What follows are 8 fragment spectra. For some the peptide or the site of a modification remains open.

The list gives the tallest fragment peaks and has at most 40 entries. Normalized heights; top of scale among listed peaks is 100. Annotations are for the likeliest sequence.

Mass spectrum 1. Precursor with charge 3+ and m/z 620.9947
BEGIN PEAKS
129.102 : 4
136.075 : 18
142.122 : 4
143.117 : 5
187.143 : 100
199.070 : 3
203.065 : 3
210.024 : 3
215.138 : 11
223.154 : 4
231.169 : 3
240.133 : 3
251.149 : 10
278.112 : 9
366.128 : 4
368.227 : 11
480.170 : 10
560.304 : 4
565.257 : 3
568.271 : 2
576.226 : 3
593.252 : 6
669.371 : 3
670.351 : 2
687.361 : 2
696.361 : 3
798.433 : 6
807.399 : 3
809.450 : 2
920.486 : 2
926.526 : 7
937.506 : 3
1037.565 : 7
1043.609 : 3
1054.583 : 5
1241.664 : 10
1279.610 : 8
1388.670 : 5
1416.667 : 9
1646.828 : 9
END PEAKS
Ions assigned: 136.075 = imm. Y, 187.143 = a2, 203.065 = internal-SD, 215.138 = b2, 223.154 = internal-LH-CO, 231.169 = y2, 251.149 = internal-LH, 278.112 = internal-YN, 366.128 = internal-SDY, 368.227 = y3, 480.170 = internal-SDYN, 798.433 = y7, 926.526 = y8, 1037.565 = y9-NH3, 1054.583 = y9, 1279.610 = b11, 1646.828 = y14
Putative peptide: TLSDYNIQKESTLHLV (very likely, 90%)
Intensity explained: 72% | Cleavages seen: 7 of 15 | Observed mass: 1859.962 Da | Termini: one end was not made by the enzyme

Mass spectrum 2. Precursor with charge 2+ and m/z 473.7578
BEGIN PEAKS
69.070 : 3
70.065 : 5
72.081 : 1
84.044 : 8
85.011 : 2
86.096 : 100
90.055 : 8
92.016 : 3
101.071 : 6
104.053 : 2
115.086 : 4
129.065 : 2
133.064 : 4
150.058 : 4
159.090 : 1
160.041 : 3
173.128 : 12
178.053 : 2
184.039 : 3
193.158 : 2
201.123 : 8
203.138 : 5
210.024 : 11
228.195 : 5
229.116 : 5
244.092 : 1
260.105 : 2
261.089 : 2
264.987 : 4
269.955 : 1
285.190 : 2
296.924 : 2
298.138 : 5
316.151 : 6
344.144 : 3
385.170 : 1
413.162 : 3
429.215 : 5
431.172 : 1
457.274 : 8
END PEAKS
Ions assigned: 86.096 = imm. L/I, 90.055 = y1, 173.128 = a2, 201.123 = b2, 203.138 = y2, 229.116 = internal-LD, 298.138 = b3-H2O, 316.151 = b3, 344.144 = internal-DLD
Putative peptide: SLDLDSIIA (very likely, 90%)
Intensity explained: 60% | Cleavages seen: 4 of 8 | Observed mass: 945.501 Da | Termini: one end was not made by the enzyme

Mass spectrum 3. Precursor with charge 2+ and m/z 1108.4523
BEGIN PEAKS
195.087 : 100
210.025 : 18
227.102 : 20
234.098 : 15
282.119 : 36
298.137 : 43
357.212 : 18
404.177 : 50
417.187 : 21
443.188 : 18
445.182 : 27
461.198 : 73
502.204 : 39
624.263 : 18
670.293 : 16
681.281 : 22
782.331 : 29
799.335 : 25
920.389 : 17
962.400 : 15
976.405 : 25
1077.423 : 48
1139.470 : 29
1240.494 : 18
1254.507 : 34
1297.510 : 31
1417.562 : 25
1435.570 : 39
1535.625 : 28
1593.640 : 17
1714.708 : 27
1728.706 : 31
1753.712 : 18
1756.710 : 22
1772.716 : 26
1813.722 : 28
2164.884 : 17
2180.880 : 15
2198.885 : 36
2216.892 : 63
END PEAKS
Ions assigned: 195.087 = b2, 282.119 = b3, 298.137 = internal-PAE, 404.177 = y5, 417.187 = a4, 443.188 = y6-H2O, 445.182 = b4, 461.198 = y6, 502.204 = b5, 624.263 = y7, 670.293 = b7, 681.281 = y8, 782.331 = y9, 799.335 = b8, 962.400 = b9, 976.405 = y11, 1077.423 = b10, 1139.470 = y12, 1240.494 = b11, 1254.507 = y13, 1297.510 = b12, 1417.562 = y14, 1535.625 = b14, 1714.708 = y17, 1753.712 = y18-H2O
Putative peptide: HGSYGPAEYDYGHTGYGPSGGS (near certain, 99%)
Intensity explained: 68% | Cleavages seen: 15 of 21 | Organism: Homo sapiens | Observed mass: 2214.890 Da | Termini: one end was not made by the enzyme

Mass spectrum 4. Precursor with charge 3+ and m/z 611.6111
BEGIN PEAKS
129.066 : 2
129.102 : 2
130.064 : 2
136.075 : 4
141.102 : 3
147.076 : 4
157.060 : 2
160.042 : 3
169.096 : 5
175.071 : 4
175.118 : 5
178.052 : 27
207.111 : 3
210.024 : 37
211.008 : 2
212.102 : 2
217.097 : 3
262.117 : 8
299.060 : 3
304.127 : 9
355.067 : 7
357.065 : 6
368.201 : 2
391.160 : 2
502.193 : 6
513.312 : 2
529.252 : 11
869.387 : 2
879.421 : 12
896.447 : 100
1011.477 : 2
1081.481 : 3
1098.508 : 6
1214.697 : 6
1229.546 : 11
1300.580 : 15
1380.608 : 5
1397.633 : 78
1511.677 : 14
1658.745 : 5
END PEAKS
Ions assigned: 141.102 = internal-PA-CO, 147.076 = a2, 157.060 = b2-H2O, 169.096 = internal-PA, 175.071 = b2, 175.118 = y1, 212.102 = internal-NP, 262.117 = internal-FN, 304.127 = b3-H2O, 368.201 = internal-PNR, 502.193 = internal-PAMSD, 529.252 = y4, 879.421 = y7-NH3, 896.447 = y7, 1011.477 = y8, 1081.481 = y9-NH3, 1098.508 = y9, 1229.546 = y10, 1300.580 = y11, 1380.608 = y12-NH3, 1397.633 = y12, 1511.677 = y13, 1658.745 = y14
Putative peptide: SSFNPAMSDPNRPPC(+57.02)R (near certain, 99%)
Intensity explained: 73% | Cleavages seen: 10 of 15 | Organism: Homo sapiens | Observed mass: 1831.811 Da | Termini: one end was not made by the enzyme

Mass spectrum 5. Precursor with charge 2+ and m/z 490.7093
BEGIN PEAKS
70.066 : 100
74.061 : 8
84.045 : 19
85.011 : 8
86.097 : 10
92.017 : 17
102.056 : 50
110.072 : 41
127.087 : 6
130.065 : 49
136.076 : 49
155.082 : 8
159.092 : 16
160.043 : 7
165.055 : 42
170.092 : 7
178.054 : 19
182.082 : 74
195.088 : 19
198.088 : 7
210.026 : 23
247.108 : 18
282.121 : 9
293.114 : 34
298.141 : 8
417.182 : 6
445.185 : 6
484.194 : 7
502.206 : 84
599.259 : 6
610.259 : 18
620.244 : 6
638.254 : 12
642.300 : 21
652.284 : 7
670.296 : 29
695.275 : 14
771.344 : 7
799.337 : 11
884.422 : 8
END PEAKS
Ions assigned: 70.066 = imm. P, 84.045 = imm. E-H2O, 102.056 = imm. E, 110.072 = imm. H, 127.087 = internal-GP-CO, 136.076 = imm. Y, 155.082 = internal-GP, 182.082 = y1, 195.088 = b2, 282.121 = b3, 293.114 = y2-H2O, 298.141 = internal-PAE, 445.185 = b4, 484.194 = b5-H2O, 502.206 = b5, 599.259 = b6, 642.300 = a7, 652.284 = b7-H2O, 670.296 = b7, 771.344 = a8, 799.337 = b8
Putative peptide: HGSYGPAEY (near certain, 99%)
Intensity explained: 67% | Cleavages seen: 7 of 8 | Organism: Homo sapiens | Observed mass: 979.404 Da | Termini: one end was not made by the enzyme

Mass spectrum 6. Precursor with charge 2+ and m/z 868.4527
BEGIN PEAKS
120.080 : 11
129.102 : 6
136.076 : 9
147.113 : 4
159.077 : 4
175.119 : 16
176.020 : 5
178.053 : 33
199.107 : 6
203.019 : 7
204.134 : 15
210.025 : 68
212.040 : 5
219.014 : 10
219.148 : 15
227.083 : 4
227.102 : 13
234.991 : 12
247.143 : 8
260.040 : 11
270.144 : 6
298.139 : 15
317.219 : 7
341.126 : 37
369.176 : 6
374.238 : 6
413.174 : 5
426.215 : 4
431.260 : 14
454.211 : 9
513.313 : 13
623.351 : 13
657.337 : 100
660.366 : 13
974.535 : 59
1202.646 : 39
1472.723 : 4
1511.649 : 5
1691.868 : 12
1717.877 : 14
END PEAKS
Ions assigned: 120.080 = imm. F, 175.119 = y1, 219.148 = a2, 247.143 = b2, 660.366 = y6, 974.535 = y9, 1202.646 = y11, 1472.723 = y14-NH3
Putative peptide: FVATDLDTGRPSTTVR (very likely, 90%)
Intensity explained: 25% | Cleavages seen: 5 of 15 | Organism: Homo sapiens | Observed mass: 1734.891 Da | Termini: one end was not made by the enzyme

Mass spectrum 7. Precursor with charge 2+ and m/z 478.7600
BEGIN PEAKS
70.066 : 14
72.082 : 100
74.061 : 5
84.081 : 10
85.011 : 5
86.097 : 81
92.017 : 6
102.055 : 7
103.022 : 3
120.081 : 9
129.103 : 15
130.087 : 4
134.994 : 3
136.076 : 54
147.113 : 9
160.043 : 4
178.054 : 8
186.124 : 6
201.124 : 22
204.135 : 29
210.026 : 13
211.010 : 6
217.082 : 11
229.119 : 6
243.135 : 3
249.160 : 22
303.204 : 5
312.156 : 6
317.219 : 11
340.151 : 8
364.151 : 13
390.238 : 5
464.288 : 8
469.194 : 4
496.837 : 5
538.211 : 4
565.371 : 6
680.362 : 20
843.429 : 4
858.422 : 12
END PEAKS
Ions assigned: 84.081 = imm. K-NH3, 86.097 = imm. L/I, 102.055 = imm. E, 120.081 = imm. F, 129.103 = y1-H2O, 130.087 = y1-NH3, 136.076 = imm. Y, 147.113 = y1, 186.124 = y2-H2O, 204.135 = y2, 217.082 = internal-SE, 249.160 = a2, 317.219 = y3, 364.151 = internal-SEF, 464.288 = y4, 680.362 = y6, 843.429 = y7
Putative peptide: LYSEFLGK (very likely, 85%)
Intensity explained: 56% | Cleavages seen: 6 of 7 | Observed mass: 955.505 Da

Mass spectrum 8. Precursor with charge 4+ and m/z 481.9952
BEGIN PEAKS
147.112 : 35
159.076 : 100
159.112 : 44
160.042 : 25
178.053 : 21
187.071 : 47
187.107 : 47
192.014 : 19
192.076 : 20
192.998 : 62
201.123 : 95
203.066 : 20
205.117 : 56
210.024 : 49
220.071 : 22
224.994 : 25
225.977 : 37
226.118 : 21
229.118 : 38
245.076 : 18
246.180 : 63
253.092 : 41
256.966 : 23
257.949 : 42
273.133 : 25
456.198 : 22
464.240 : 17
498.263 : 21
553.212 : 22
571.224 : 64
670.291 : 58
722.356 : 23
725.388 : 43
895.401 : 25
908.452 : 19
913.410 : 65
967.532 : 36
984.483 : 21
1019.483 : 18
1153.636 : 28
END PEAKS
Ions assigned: 147.112 = y1, 159.076 = a2, 187.071 = b2, 246.180 = y2, 498.263 = y4, 725.388 = y7, 967.532 = y9, 1153.636 = y11
Putative peptide: DAVEDLESVGK(+57.02)GAVHDVK (long shot, 35%)
Observed mass: 1923.952 Da

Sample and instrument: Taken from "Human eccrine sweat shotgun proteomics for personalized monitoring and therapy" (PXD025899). Derived from Homo sapiens. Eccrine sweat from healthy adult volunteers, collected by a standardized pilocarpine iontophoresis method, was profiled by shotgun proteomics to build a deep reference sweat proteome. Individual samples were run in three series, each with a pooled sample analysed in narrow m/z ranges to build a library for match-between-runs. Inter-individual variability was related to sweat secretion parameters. Digestion was done with trypsin. Measurements were performed with Q Exactive Plus as the instrument. Charge deconvolution was applied to those fragments whose charge was readable.